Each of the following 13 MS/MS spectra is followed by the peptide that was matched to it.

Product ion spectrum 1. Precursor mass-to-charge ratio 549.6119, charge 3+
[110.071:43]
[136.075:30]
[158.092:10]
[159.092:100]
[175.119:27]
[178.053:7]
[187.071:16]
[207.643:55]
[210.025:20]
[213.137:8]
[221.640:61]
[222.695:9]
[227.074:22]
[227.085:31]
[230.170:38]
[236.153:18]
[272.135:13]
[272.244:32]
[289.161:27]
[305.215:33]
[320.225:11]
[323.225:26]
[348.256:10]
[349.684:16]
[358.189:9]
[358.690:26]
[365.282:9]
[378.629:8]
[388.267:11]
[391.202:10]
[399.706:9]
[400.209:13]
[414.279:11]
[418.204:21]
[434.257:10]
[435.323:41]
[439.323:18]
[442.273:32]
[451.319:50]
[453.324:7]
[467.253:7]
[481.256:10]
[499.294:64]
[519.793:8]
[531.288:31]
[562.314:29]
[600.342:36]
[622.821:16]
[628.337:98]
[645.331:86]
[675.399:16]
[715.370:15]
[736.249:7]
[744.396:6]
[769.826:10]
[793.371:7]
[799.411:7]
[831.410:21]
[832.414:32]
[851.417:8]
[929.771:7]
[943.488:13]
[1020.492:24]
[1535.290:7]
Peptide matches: {"(+304.21)-HGESTWNLENR": "99%"}
Fragment ions: 175.119 y1+ +R, 289.161 y2+ +N, 418.204 y3+ +E, 531.288 y4+ +L, 645.331 y5+ +N, 831.410 y6+ +W, 442.273 b1+ +(+304.21)-H, 221.640 b1++, 499.294 b2+ +G, 628.337 b3+ +E, 715.370 b4+ +S, 358.189 b4++, 158.092 y1-NH3+, 272.135 y2-NH3+, 399.706 b5-H2O++, 414.279 a1+, 600.342 a3+, 187.071 internal GE, 110.071 immonium H, 159.092 immonium W, 305.215 intact tag

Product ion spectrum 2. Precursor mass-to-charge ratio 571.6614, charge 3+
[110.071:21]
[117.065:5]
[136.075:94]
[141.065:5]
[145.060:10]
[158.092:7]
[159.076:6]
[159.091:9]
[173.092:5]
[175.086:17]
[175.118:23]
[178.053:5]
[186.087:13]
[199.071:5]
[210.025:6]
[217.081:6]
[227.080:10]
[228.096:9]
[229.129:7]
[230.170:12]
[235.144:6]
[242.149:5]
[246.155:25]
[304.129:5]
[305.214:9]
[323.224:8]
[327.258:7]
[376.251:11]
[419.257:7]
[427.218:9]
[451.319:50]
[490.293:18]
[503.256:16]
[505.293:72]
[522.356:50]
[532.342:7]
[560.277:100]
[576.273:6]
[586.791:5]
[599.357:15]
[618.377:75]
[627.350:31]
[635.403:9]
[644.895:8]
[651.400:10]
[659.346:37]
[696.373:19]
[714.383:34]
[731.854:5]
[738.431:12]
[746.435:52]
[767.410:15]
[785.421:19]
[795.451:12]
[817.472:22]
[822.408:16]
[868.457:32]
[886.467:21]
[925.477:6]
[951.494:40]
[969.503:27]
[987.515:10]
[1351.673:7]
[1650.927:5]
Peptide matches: {"(+304.21)-AELQATGSEAK(+304.21)": "99%"}
Fragment ions: 451.319 y1+ +K(+304.21), 522.356 y2+ +A, 651.400 y3+ +E, 738.431 y4+ +S, 795.451 y5+ +G, 376.251 b1+ +(+304.21)-A, 505.293 b2+ +E, 618.377 b3+ +L, 746.435 b4+ +Q, 817.472 b5+ +A, 305.214 intact tag

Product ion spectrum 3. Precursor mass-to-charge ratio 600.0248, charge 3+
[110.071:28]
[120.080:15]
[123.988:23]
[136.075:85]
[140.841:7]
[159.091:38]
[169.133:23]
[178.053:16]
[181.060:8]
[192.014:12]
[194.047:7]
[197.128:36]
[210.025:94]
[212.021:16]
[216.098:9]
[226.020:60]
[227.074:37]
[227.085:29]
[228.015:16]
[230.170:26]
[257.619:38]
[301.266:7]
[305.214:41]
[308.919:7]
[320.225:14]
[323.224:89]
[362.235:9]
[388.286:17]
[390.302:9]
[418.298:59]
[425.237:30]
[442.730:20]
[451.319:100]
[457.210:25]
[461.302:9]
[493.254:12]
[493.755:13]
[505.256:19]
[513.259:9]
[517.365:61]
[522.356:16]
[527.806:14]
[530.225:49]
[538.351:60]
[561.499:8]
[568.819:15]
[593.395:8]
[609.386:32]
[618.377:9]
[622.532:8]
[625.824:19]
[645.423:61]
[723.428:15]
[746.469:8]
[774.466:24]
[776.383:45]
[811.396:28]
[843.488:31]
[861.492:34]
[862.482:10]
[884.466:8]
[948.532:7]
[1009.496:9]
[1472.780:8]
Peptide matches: {"(+304.21)-IVQESLTNASK(+304.21)": "99%"}
Fragment ions: 451.319 y1+ +K(+304.21), 538.351 y2+ +S, 609.386 y3+ +A, 723.428 y4+ +N, 418.298 b1+ +(+304.21)-I, 517.365 b2+ +V, 645.423 b3+ +Q, 774.466 b4+ +E, 861.492 b5+ +S, 843.488 b5-H2O+, 390.302 a1+, 746.469 a4+, 305.214 intact tag

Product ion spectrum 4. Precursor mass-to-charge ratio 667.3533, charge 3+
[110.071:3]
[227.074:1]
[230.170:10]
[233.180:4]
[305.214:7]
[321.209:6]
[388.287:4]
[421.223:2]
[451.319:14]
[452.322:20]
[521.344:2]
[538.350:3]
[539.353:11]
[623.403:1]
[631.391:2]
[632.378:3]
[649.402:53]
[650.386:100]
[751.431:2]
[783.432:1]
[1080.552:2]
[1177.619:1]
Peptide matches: {"(+304.21)-GFIEVDDHC(+57.02)ATK(+304.21)": "90%"}
Fragment ions: 451.319 y1+ +K(+304.21), 623.403 y3+ +AT, 783.432 y4+ +C(+57.02), 751.431 b4+, 1080.552 b7+ +VDD, 110.071 immonium H, 305.214 intact tag

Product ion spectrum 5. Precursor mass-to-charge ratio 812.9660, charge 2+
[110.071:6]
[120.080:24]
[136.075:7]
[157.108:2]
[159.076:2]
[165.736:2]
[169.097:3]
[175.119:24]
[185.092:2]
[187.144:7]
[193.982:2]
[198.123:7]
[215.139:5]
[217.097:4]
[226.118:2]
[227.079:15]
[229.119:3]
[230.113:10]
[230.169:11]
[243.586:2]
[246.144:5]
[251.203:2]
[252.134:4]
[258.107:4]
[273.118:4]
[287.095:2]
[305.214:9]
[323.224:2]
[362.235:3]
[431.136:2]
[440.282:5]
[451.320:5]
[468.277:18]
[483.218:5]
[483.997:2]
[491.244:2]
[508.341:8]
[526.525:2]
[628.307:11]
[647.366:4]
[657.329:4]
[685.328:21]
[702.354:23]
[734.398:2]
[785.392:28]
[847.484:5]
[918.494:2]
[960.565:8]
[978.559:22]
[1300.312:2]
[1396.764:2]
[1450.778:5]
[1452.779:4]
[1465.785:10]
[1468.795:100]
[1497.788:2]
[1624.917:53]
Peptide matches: {"(+304.21)-GIGDSLIYLVDR": "99%"}
Fragment ions: 175.119 y1+ +R, 978.559 y8+, 362.235 b1+ +(+304.21)-G, 647.366 b4+ +IGD, 734.398 b5+ +S, 847.484 b6+ +L, 960.565 b7+ +I, 157.108 y1-H2O+, 273.118 y2-NH3+, 1624.917 precursor+, 136.075 immonium Y, 305.214 intact tag

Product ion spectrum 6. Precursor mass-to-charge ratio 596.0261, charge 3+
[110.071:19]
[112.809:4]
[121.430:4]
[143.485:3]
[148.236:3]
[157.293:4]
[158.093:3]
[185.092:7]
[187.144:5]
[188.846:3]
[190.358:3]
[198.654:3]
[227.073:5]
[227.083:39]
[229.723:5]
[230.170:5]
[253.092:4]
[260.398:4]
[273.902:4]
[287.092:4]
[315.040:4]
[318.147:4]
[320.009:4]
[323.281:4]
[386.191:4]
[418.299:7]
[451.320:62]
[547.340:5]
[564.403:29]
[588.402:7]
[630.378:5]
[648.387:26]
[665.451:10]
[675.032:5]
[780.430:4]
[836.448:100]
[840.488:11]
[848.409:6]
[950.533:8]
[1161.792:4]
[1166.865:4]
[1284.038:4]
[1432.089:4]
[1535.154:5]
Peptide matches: {"(+304.21)-LETMGIATTIK(+304.21)": "99%"}
Fragment ions: 451.320 y1+ +K(+304.21), 564.403 y2+ +I, 665.451 y3+ +T, 418.299 b1+ +(+304.21)-L, 547.340 b2+ +E, 648.387 b3+ +T, 836.448 b5+ +MG, 630.378 b3-H2O+

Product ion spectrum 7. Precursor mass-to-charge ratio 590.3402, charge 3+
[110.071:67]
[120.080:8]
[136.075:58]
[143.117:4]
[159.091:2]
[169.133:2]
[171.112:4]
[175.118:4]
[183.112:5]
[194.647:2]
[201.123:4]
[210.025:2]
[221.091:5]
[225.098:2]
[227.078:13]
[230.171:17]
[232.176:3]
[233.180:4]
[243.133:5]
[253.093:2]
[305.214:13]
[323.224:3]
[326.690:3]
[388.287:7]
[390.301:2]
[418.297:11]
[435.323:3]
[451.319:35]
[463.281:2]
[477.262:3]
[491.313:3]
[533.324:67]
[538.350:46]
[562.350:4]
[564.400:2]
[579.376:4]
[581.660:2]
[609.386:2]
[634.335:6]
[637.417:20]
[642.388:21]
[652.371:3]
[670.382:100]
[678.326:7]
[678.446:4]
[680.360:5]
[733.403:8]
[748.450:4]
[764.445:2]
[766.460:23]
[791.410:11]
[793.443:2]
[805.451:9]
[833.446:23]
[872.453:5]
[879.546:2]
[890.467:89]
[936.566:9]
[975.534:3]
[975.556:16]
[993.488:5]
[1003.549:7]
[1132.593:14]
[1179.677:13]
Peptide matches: {"(+304.21)-LDHYGIEVSK(+304.21)": "99%"}
Fragment ions: 451.319 y1+ +K(+304.21), 538.350 y2+ +S, 637.417 y3+ +V, 766.460 y4+ +E, 879.546 y5+ +I, 936.566 y6+ +G, 418.297 b1+ +(+304.21)-L, 533.324 b2+ +D, 670.382 b3+ +H, 833.446 b4+ +Y, 890.467 b5+ +G, 1003.549 b6+ +I, 1132.593 b7+ +E, 748.450 y4-H2O+, 652.371 b3-H2O+, 326.690 b3-H2O++, 872.453 b5-H2O+, 390.301 a1+, 642.388 a3+, 805.451 a4+, 975.556 a6+, 143.117 internal GI-CO, 171.112 internal GI, 221.091 internal YG, 225.098 internal DH-CO, 243.133 internal IE, 253.093 internal DH, 110.071 immonium H, 136.075 immonium Y, 305.214 intact tag

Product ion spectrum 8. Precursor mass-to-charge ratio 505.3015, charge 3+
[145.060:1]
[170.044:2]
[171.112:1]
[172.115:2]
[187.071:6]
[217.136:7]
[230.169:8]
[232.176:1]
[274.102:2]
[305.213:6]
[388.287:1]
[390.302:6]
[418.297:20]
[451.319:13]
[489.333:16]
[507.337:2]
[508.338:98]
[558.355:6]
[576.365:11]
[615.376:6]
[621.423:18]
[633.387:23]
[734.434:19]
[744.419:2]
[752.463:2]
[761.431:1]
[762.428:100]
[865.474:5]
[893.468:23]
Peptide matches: {"(+304.21)-IAAGEM(+15.99)LGK(+304.21)": "99%"}
Fragment ions: 451.319 y1+ +K(+304.21), 508.338 y2+ +G, 621.423 y3+ +L, 418.297 b1+ +(+304.21)-I, 489.333 b2+ +A, 893.468 b6+, 390.302 a1+, 865.474 a6+, 171.112 internal LG, 187.071 internal GE, 305.213 intact tag

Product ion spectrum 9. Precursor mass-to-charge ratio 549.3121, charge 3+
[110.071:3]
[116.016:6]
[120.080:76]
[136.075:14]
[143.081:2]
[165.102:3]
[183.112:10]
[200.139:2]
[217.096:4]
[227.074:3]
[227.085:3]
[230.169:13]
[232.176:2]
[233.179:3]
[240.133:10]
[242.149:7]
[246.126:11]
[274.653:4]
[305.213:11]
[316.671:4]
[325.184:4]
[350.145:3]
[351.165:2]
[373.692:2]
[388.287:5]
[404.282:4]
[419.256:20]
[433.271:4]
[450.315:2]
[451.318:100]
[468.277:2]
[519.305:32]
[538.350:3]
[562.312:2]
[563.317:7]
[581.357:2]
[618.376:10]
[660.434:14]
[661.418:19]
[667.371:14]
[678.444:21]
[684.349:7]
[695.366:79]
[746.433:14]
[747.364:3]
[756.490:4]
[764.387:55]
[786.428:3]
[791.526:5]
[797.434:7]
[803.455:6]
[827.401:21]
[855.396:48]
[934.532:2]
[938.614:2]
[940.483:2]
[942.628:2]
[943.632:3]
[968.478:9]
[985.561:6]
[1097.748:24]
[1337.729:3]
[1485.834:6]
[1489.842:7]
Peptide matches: {"(+304.21)-NEFC(+57.02)LQVK(+304.21)": "95%"}
Fragment ions: 451.318 y1+ +K(+304.21), 678.444 y3+ +QV, 791.526 y4+ +L, 419.256 b1+ +(+304.21)-N, 695.366 b3+ +EF, 855.396 b4+ +C(+57.02), 968.478 b5+ +L, 660.434 y3-H2O+, 661.418 y3-NH3+, 934.532 y5-NH3+, 667.371 a3+, 827.401 a4+, 940.483 a5+, 242.149 internal LQ, 120.080 immonium F, 305.213 intact tag

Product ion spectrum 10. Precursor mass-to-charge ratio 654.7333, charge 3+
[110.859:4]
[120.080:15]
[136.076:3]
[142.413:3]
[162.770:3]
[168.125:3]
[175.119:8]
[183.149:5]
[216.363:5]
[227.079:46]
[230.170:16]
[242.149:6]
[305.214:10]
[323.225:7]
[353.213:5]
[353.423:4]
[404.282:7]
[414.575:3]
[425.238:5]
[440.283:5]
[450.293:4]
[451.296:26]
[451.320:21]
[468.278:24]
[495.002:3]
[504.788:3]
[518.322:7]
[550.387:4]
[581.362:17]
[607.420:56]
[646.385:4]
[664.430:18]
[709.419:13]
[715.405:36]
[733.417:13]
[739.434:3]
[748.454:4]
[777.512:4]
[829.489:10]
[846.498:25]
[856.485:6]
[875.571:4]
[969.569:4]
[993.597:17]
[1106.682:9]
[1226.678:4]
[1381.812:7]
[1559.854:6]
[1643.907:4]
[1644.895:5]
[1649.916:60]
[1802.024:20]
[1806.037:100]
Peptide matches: {"(+304.21)-YIQFISLADK(+304.21)R": "90%"}
Fragment ions: 175.119 y1+ +R, 607.420 y2+ +K(+304.21), 993.597 y6+, 1106.682 y7+ +I, 1381.812 y9+ +QF, 468.278 b1+ +(+304.21)-Y, 581.362 b2+ +I, 709.419 b3+ +Q, 856.485 b4+ +F, 969.569 b5+ +I, 353.213 y3-NH3++, 739.434 y10-NH3++, 440.283 a1+, 120.080 immonium F, 136.076 immonium Y, 305.214 intact tag

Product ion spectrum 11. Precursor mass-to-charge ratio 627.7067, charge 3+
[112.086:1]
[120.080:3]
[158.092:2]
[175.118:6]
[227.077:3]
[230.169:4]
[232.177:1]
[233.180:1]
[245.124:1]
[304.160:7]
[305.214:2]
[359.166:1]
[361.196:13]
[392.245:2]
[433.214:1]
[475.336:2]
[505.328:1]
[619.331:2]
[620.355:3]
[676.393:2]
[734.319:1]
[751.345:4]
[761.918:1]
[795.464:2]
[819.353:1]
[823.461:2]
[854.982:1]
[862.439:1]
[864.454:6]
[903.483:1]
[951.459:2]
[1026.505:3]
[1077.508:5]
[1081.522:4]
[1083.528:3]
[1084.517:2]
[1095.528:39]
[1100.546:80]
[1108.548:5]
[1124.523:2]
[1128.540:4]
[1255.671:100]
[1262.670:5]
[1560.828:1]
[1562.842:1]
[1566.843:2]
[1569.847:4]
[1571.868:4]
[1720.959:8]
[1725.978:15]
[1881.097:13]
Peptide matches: {"(+304.21)-K(+304.21)VLIQGNTDER": "90%"}
Fragment ions: 175.118 y1+ +R, 304.160 y2+ +E, 819.353 y7+, 475.336 b3++ +(+304.21)-K(+304.21)VL, 158.092 y1-NH3+, 1881.097 precursor+, 112.086 immonium R-NH3, 305.214 intact tag

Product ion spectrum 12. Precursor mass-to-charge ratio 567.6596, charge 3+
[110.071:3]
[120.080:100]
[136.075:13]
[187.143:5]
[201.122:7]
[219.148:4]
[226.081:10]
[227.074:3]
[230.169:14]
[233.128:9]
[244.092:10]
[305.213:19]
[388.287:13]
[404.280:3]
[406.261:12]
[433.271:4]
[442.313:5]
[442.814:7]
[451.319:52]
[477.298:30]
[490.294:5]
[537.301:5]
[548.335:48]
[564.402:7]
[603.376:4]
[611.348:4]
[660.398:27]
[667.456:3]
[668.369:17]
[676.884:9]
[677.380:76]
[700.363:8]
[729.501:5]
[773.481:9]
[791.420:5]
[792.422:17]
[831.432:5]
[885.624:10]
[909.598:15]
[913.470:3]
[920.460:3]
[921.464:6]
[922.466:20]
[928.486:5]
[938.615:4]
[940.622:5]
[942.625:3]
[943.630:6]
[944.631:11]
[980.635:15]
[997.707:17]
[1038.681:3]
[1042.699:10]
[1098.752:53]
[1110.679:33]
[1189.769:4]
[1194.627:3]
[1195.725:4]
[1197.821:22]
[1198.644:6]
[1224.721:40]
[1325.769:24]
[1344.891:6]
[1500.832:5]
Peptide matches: {"(+304.21)-QGIGLPYGC(+57.02)K(+304.21)": "99%"}
Fragment ions: 451.319 y1+ +K(+304.21), 611.348 y2+ +C(+57.02), 668.369 y3+ +G, 831.432 y4+ +Y, 928.486 y5+ +P, 433.271 b1+ +(+304.21)-Q, 490.294 b2+ +G, 603.376 b3+ +I, 660.398 b4+ +G, 773.481 b5+ +L, 136.075 immonium Y, 305.213 intact tag

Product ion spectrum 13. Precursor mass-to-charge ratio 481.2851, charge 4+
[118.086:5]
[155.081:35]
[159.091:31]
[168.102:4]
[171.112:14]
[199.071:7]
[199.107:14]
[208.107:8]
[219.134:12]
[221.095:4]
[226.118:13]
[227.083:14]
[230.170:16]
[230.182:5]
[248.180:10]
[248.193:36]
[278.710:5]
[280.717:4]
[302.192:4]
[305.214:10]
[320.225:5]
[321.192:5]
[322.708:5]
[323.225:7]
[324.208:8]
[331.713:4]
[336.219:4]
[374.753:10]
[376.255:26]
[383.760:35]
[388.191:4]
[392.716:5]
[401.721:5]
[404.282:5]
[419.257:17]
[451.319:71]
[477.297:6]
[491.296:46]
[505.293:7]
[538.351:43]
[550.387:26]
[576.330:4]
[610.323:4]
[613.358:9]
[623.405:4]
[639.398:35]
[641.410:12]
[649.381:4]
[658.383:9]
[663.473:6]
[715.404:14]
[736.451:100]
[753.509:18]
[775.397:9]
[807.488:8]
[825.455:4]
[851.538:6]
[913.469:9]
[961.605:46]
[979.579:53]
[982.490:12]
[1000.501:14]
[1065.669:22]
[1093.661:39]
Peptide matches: {"(+304.21)-NAPAGSESAVALVK(+304.21)": "90%"}
Fragment ions: 451.319 y1+ +K(+304.21), 550.387 y2+ +V, 663.473 y3+ +L, 419.257 b1+ +(+304.21)-N, 658.383 b4+ +APA, 715.404 b5+ +G, 913.469 b7-H2O+, 1000.501 b8-H2O+, 305.214 intact tag

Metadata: Proteins were cut into peptides with trypsin. Spectra were acquired on Orbitrap Exploris 480. Charge deconvolution was applied to those fragments whose charge was readable.